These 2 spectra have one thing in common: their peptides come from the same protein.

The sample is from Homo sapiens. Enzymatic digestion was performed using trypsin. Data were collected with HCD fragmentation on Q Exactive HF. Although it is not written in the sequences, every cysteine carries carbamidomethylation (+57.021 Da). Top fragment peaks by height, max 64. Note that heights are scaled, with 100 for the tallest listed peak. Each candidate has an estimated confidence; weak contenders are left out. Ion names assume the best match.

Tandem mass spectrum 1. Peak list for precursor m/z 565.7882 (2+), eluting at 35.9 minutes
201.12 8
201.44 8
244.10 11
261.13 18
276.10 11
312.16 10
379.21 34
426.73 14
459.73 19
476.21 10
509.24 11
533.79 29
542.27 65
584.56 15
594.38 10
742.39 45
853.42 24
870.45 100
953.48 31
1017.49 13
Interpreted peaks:
y3 +GFR: 379.21
y4 +Y: 542.27
y5 +K(+72.02): 742.39
y6 +Q: 870.45
y7 +M(+15.99): 1017.49
y7++: 509.24
b2 +IM(+15.99): 261.13
y6-NH3: 853.42
y7-CH4SO: 953.48
prec-CH4SO++: 533.79
ID: IM(+15.99)QK(+72.02)YGFR
Conf.: probable

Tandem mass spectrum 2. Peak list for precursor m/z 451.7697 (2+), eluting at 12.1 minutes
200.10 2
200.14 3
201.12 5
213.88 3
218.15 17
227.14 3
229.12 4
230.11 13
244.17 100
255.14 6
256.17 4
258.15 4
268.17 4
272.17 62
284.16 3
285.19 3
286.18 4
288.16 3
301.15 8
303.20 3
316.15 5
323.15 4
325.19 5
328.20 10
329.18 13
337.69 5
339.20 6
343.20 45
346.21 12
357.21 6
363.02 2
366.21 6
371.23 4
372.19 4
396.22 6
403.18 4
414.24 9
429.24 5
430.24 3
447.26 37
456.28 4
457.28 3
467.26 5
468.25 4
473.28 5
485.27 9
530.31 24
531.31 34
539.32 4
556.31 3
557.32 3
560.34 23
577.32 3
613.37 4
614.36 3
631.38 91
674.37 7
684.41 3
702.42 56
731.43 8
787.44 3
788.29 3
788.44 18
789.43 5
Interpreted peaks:
y2 +AK: 218.15
y3 +Q: 346.21
y4 +T: 447.26
y5 +L: 560.34
y6 +A: 631.38
y7 +A: 702.42
b3 +K(+72.02)AA: 343.20
b4 +L: 456.28
y2-H2O: 200.14
y2-NH3: 201.12
y3-H2O: 328.20
y3-NH3: 329.18
y4-NH3: 430.24
y6-H2O: 613.37
y7-H2O: 684.41
b2-NH3: 255.14
b3-H2O: 325.19
b5-H2O: 539.32
a2: 244.17
int QA: 200.10
int TQ: 230.11
int AAL: 256.17
int ALT-H2O: 268.17
int ALT: 286.18
int TQA: 301.15
int AALT: 357.21
int ALTQ: 414.24
ID: K(+72.02)AALTQAK
Conf.: probable

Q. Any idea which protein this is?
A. Splicing factor 45 (RBM17, Q96I25).

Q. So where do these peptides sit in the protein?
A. KAALTQAK (34-41), IMQKYGFR (242-249).

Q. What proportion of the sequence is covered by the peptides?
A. Covered: 16 of 401 residues = 4%.